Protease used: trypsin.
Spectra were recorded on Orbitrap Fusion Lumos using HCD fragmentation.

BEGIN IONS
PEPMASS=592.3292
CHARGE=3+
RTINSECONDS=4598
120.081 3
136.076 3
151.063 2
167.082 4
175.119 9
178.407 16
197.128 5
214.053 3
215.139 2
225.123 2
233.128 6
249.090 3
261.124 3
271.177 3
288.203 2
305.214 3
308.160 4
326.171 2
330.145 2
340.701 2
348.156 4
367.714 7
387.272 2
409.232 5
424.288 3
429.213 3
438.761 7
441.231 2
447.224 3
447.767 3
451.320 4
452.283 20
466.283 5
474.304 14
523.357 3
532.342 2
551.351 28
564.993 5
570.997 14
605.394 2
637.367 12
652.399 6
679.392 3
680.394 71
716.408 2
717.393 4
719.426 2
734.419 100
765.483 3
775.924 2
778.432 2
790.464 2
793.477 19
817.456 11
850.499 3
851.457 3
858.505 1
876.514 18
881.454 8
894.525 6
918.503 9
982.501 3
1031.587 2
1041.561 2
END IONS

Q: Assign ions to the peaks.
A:
y1: 175.119
y2: 288.203
y3: 387.272
y4: 474.304
y5: 637.367
y6: 734.419
y6^2+: 367.714
y7: 881.454
y7^2+: 441.231
y8: 982.501
b1: 452.283
b2: 551.351
b3: 680.394
b4: 793.477
b5: 894.525
b6: 1041.561
y2-NH3: 271.177
y6-H2O: 716.408
y6-NH3: 717.393
y7-CH4SO: 817.456
y7-CH4SO^2+: 409.232
y8-CH4SO: 918.503
y9-CH4SO: 1031.587
b5-H2O: 876.514
a1: 424.288
a2: 523.357
a3: 652.399
a4: 765.483
precursor-CH4SO^3+: 570.997
int(LT-H2O): 197.128
int(LT): 215.139
int(PY-CO): 233.128
int(TM(ox)): 249.090
int(PY): 261.124
int(PYS-H2O): 330.145
int(PYS): 348.156
int(PYSV): 447.224
immonium F: 120.081
immonium Y: 136.076
whole tag: 305.214

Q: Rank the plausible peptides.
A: (tmtpro)-FVELTM(ox)PYSVIR 0.99

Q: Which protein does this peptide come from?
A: Pregnancy zone protein (PZP, P20742), residues 799 to 810 (not unique: other genes encoding it, 2).

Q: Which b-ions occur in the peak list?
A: b1, b2, b3, b4, b5 and b6.

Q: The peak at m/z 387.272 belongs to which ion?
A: m/z: 387.272 | Ion: y3 | Description: the last 3 residues (VIR), charge 1+

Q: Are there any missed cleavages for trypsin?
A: None.